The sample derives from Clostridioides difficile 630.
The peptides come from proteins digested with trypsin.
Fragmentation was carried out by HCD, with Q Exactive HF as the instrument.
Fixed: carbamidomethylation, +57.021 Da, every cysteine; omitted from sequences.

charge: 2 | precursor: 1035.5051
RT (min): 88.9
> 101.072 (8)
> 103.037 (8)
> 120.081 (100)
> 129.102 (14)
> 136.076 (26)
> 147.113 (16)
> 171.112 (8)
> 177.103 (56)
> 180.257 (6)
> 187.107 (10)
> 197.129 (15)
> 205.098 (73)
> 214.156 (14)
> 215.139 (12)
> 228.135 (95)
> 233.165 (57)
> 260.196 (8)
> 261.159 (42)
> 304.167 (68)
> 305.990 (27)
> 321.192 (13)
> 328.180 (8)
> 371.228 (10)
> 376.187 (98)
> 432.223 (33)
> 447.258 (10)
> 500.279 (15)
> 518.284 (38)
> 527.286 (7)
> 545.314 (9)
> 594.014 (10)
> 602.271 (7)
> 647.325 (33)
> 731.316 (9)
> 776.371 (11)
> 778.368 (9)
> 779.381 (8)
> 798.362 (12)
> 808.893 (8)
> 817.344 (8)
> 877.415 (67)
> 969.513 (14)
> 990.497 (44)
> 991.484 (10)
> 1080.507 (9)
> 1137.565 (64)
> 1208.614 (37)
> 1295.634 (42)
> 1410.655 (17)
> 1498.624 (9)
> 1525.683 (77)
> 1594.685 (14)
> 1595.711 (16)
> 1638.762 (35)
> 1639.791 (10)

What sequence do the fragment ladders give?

The precursor, m/z 1035.5051 with charge state 2+, has neutral mass 2068.996 Da.

Reading the y ions from the C-terminus, with water plus a proton (19.018) as the start:
y1 147.113: +128.095 = K
y2 260.196: +113.083 = L/I
y4 518.284: +258.088 = maybe E + E
y5 647.325: +129.041 = E
y6 776.371: +129.046 = E
y7 877.415: +101.044 = T
y8 990.497: +113.082 = L/I
y9 1137.565: +147.068 = F
y10 1208.614: +71.049 = A
y11 1295.634: +87.020 = S
y12 1410.655: +115.021 = D
y13 1525.683: +115.028 = D
y14 1638.762: +113.079 = L/I
Subtract the last y ion from the whole peptide (MH+): 431.24 = an unread stretch

The b ions, taken from the N-terminus, build up from a proton (1.007):
b2 205.098: +204.091 = a gap that fits F + G (order open)
b3 304.167: +99.069 = V
b4 432.223: +128.056 = Q
b5 545.314: +113.091 = L/I
b(n) 1080.507: +535.193 = an unread stretch

What the steps support is [204.091 Da]VQLDDSAFLTEE[258.088 Da]LK; they leave the rest open. Each L may be isoleucine.

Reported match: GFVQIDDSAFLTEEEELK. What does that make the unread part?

GF weighs 204.090, for the gap of 204.091.
EE weighs 258.085, for the gap of 258.088.
Total: 2068.984 Da calculated, 2068.996 Da from the precursor.

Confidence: high, 90%
Peak identities:
Imm-Q 101.072
Imm-F 120.081
y1-H2O 129.102
y1 147.113
a2 177.103
LT-H2O internal 197.129
b2 205.098
LT internal 215.139
VQ internal 228.135
FL-CO internal 233.165
y2 260.196
FL internal 261.159
b3 304.167
y3-H2O 371.228
b4 432.223
y4-H2O 500.279
y4 518.284
b5 545.314
y5 647.325
y6 776.371
y7 877.415
y8 990.497
b10 1080.507
y9 1137.565
y10 1208.614
y11 1295.634
y12 1410.655
y13 1525.683
y14 1638.762